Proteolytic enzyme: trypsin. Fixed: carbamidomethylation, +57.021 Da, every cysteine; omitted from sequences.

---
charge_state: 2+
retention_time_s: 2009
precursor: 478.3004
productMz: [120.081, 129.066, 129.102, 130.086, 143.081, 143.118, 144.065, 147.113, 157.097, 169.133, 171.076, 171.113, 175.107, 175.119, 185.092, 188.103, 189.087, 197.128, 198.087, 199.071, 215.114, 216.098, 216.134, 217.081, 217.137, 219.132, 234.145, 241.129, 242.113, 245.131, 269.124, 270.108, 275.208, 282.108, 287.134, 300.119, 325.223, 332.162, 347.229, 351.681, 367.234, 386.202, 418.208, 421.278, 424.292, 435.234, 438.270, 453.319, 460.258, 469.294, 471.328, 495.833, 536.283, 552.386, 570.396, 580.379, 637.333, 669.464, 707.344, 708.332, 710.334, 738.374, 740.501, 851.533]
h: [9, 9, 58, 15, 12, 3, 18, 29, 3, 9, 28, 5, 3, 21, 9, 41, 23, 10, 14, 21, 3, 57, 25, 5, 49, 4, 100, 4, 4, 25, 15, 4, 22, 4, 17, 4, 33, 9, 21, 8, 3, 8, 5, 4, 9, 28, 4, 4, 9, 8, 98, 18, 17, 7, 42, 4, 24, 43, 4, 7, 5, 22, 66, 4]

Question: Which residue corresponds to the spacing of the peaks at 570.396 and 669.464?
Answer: The residue mass of valine (V) is 99.068, which matches the gap of 99.068.

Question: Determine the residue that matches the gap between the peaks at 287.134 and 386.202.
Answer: The observed gap, 99.068, agrees with the residue mass of valine (V), 99.068.

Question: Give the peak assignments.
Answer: 147.11 y1, 275.21 y2, 471.33 y4, 570.40 y5, 669.46 y6, 740.50 y7, 421.28 y8++, 216.10 b2, 287.13 b3, 386.20 b4, 129.10 y1-H2O, 130.09 y1-NH3, 453.32 y4-H2O, 198.09 b2-H2O, 199.07 b2-NH3, 269.12 b3-H2O, 270.11 b3-NH3, 188.10 a2, 469.29 parent-H2O++, 143.12 int. AV-CO, 169.13 int. VP-CO, 171.11 int. AV, 197.13 int. VP, 325.22 int. PVK, 367.23 int. AVVP, 424.29 int. VPVK

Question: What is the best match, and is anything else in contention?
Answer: NTAVVPVKK - confident, 99%